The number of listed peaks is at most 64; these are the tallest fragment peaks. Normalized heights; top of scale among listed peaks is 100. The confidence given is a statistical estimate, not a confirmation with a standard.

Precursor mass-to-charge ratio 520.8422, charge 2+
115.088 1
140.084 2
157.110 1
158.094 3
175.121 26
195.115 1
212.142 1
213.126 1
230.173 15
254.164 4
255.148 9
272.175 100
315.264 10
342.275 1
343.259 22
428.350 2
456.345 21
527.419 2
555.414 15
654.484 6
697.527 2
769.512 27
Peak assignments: 175.121: y1+ +R, 272.175: y2+ +P, 343.259: b1+ +(tmt)-I, 456.345: b2+ +I, 555.414: b3+ +V, 654.484: b4+ +V, 769.512: b5+ +D, 157.110: y1-H2O+, 158.094: y1-NH3+, 254.164: y2-H2O+, 255.148: y2-NH3+, 315.264: a1+, 428.350: a2+, 527.419: a3+, 230.173: tag ion
Candidate: (tmt)-IIVVDPR - 80%; alternatively (tmt)-LIVVDPR - 20%
The sequence fits with Ile and with Leu.
Measured neutral mass: 1039.670 Da

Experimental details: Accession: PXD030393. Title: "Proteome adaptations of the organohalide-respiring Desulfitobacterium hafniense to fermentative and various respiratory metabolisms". Sample species: Desulfitobacterium hafniense DCB-2. Experimental condition: strain: DCB-2; material: cells; extract: OFF-Gel peptide fraction; fraction: 07. The digesting enzyme was trypsin. MS2 spectra: HCD, acquired on Orbitrap Fusion Lumos.